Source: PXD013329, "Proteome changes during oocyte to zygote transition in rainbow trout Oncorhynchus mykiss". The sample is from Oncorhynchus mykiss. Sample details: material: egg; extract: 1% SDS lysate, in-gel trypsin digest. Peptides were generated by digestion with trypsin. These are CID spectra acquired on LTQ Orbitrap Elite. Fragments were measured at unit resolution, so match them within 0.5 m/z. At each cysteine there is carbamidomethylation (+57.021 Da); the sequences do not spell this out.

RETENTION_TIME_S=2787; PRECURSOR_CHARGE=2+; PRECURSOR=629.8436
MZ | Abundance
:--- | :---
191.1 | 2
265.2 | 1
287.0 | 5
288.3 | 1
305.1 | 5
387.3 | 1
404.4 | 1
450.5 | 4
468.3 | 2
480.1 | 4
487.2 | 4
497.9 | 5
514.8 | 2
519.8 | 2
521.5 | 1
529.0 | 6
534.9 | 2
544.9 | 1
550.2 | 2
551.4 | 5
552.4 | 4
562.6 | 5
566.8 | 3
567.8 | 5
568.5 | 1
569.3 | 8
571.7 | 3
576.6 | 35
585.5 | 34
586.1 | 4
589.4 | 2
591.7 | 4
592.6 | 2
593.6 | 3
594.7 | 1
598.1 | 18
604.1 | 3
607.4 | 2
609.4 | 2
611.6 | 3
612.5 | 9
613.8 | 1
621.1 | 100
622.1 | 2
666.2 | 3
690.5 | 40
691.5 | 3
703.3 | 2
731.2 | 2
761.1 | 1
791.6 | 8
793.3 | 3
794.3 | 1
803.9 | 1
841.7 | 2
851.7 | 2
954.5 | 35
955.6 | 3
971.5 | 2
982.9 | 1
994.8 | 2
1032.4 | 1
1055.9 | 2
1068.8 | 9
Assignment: ILNHLVTYNTA (0.99)
Modified residues: none
Monoisotopic mass: 1257.6717 Da
Error: +0.7 ppm
Matched intensity: 66%
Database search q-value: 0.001
Observed mass: 1257.673 Da
Cleavage: one end was not made by the enzyme
Residues the ladder does not order: I1-V6
Fragment annotation: y3 +NTA = 305.1; y4 +Y = 468.3; y5 +T = 569.3; b6 = 690.5; b7 +T = 791.6; b8 +Y = 954.5; b9 +N = 1068.8; b10²⁺ +T = 585.5; y5-H2O = 551.4; b10-H2O²⁺ = 576.6; precursor-H2O²⁺ = 621.1; b6 isotope = 691.5; b8 isotope = 955.6